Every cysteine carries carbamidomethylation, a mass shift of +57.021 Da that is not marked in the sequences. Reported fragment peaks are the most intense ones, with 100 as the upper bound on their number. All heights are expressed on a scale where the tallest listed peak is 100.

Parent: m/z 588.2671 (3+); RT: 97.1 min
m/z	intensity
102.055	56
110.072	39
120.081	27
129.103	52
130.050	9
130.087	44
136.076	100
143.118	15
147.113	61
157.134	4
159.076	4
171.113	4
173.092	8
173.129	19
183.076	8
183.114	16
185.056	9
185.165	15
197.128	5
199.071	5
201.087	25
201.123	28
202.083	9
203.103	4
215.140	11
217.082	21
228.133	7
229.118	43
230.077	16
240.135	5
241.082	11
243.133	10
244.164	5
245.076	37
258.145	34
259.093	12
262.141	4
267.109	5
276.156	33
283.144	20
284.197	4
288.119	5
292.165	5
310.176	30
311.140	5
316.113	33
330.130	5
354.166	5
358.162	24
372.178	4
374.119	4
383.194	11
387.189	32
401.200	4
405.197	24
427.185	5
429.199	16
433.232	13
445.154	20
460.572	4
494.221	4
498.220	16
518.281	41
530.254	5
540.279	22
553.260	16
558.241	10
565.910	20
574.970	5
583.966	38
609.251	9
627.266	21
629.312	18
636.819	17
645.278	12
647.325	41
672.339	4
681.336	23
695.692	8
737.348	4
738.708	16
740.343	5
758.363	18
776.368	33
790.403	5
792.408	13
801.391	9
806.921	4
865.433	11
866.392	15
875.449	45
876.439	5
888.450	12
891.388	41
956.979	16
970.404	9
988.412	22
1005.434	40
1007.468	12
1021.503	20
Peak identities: 102.055 [E immonium], 129.103 [y(1)-H2O], 130.087 [y(1)-NH3], 147.113 [y(1)], 201.123 [a(2)], 203.103 [y(3)++], 229.118 [b(2)], 258.145 [y(2)-H2O], 276.156 [y(2)], 288.119 [internal AES], 316.113 [internal DEA], 330.130 [internal EAE], 354.166 [internal EEL-H2O], 358.162 [b(3)], 372.178 [internal EEL], 374.119 [internal DEE], 387.189 [y(3)-H2O], 405.197 [y(3)], 429.199 [b(4)], 445.154 [internal DEAE], 494.221 [y(8)-H2O++], 518.281 [y(4)], 558.241 [b(5)], 627.266 [b(6)-H2O], 629.312 [y(5)-H2O], 645.278 [b(6)], 647.325 [y(5)], 740.343 [b(7)-H2O], 758.363 [b(7)], 776.368 [y(6)], 891.388 [y(7)], 970.404 [b(9)-NH3], 988.412 [y(8)-NH3], 1005.434 [y(8)]
Candidate: IDEAESLNDEELEEK, 99%
PTMs: none
Chemical formula: C72H115N17O34
Theoretical neutral mass: 1761.7792 Da
From protein: SWI/SNF-related matrix-associated actin-dependent regulator of chromatin subfamily A member 5 (SMARCA5, O60264)
Measured neutral mass: 1761.779 Da
Order taken from the database: I1-D2

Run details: The origin of the sample is Homo sapiens. Recorded for this sample: material: colorectal tissue, microdissected cells (FFPE); clinical group: cancer. The digestion used trypsin. Frag. method: HCD.